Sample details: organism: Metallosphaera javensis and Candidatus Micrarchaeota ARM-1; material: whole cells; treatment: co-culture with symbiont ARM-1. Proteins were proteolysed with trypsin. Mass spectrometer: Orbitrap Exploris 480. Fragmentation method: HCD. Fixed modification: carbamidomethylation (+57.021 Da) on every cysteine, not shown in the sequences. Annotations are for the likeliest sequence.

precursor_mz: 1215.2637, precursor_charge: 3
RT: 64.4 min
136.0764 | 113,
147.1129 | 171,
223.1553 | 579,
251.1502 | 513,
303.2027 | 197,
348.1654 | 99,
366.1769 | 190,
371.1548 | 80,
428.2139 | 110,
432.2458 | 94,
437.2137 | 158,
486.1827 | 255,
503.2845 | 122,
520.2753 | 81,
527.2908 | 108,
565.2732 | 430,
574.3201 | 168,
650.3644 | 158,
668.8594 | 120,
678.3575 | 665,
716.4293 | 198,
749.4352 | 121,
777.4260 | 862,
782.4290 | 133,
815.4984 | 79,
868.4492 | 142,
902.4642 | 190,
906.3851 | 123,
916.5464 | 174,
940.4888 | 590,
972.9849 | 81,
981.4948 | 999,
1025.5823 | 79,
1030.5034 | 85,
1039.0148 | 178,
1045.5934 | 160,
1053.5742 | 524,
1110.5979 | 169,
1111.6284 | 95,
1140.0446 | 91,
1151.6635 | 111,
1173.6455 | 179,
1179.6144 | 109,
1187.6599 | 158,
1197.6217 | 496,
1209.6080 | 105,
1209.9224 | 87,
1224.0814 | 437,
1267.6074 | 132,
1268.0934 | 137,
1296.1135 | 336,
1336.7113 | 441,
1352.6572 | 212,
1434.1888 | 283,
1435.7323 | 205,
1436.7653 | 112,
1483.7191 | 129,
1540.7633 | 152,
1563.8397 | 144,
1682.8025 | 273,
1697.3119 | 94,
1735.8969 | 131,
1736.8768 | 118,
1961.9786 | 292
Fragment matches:
immonium Y	136.08
y1	147.11
a2	223.16
b2	251.15
y3	303.20
b3-H2O	348.17
b3	366.18
int. PASD	371.15
int. IDAQ	428.21
y4	432.25
b4	437.21
int. PASDD	486.18
y5	503.28
b9++	527.29
b5	565.27
y6	574.32
a6	650.36
y12++	668.86
b6	678.36
y7	716.43
a7	749.44
b7	777.43
y14++	782.43
y8	815.50
y16++	868.45
y9	916.55
b8	940.49
y18-NH3++	972.98
y18++	981.49
a9	1025.58
y19-NH3++	1030.50
y19++	1039.01
y10	1045.59
b9	1053.57
b10	1110.60
y21++	1140.04
y11	1173.65
b11-H2O	1179.61
b11	1197.62
y23++	1224.08
y24++	1267.61
y25++	1296.11
y12	1336.71
y26++	1352.66
y27++	1434.19
b14-NH3	1435.73
y28++	1483.72
y14	1563.84
b16	1682.80
y32++	1697.31
y16	1735.90
y18	1961.98
Candidate sequences:
- HIDAQLVYLGSPASDDPEGDQVYQETVK(+14.02)AAEGVK (confidence 0.90)
Formula: C159H247N41O57
Calculated mass: 3642.7690 Da
Bond coverage: 26 of 33
Precursor neutral mass: 3642.769 Da